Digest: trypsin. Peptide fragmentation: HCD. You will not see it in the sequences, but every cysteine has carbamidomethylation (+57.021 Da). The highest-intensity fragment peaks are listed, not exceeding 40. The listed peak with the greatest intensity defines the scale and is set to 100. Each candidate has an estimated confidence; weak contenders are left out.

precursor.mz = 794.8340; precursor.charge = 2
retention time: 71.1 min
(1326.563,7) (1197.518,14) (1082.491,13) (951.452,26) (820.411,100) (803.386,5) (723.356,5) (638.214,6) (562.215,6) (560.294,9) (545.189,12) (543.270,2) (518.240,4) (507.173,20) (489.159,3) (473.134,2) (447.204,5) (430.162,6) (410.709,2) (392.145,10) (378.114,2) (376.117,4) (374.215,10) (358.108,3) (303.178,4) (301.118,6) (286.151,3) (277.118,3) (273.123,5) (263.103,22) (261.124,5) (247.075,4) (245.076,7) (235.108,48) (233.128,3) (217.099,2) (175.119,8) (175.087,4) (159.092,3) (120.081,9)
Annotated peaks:
- 820.41: y6
- 235.11: a2
- 951.45: y7
- 263.10: b2
- 507.17: b4
- 1197.52: y9
- 1082.49: y8
- 374.22: y3
- 392.15: b3
- 120.08: imm. F
- 560.29: y4
- 175.12: y1
- 1326.56: y10
- 245.08: int(ED)
- 638.21: b5
- 261.12: int(PY)
- 803.39: y6-NH3
- 723.36: y5
- 447.20: int(PYW)
- 376.12: int(EDM)
- 247.08: int(DM)
- 303.18: y2
- 518.24: int(PYWA)
- 233.13: int(PY-CO)
- 277.12: int(FE)
- 489.16: b4-H2O
- 358.11: int(EDM-H2O)
- 159.09: imm. W
- 286.15: y2-NH3
- 410.71: y6^2
- 378.11: int(DMM)
- 543.27: y4-NH3
Sequence: DFEDMMPYWAQR
Estimated confidence: confident
Elemental formula: C71H97N17O21S2
Mass error: +3.0 ppm
Explained intensity: 90%